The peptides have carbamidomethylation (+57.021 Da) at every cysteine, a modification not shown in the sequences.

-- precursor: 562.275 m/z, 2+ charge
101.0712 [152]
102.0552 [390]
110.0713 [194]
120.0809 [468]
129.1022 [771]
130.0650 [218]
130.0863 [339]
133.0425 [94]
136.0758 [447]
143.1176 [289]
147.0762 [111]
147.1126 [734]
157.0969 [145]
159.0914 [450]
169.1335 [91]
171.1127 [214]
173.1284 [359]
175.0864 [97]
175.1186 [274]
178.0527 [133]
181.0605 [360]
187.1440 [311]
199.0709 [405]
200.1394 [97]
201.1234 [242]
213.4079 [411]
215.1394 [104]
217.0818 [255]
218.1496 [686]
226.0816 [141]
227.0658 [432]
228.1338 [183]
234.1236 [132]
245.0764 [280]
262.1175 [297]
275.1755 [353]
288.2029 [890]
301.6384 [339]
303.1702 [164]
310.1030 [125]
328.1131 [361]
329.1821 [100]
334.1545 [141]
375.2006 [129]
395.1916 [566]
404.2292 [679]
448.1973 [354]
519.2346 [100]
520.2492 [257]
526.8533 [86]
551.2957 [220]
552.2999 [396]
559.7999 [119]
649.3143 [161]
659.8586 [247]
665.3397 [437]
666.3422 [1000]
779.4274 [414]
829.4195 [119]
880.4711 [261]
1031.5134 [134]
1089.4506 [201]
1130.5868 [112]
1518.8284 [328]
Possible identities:
* EDTLNFWAK | 99%
PTMs: none | Formula: C52H74N12O16 | Intensity explained: 39% | Backbone bonds with an ion: 6 of 8
Fragment annotation:
- 147.1126: y1
- 218.1496: y2
- 404.2292: y3
- 551.2957: y4
- 665.3397: y5
- 245.0764: b2
- 129.1022: y1-H2O
- 130.0863: y1-NH3
- 200.1394: y2-H2O
- 201.1234: y2-NH3
- 227.0658: b2-H2O
- 328.1131: b3-H2O
- 102.0552: a1
- 217.0818: a2
- 329.1821: int TLN
- 375.2006: int LNF
- 448.1973: int NFW
- 519.2346: int NFWA
- 120.0809: imm. F
- 159.0914: imm. W

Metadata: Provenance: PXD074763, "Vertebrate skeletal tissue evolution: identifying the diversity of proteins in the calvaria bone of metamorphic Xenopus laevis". Sample source (organism): Xenopus laevis. Conditions of this sample: material: calvaria bone (frontoparietal); time: stage NF60 (metamorphic tadpole). Proteins were subjected to digestion with trypsin. MS/MS acquired on Q Exactive HF-X. Processing: isotope clusters collapsed and converted to charge 1; other peaks left as measured.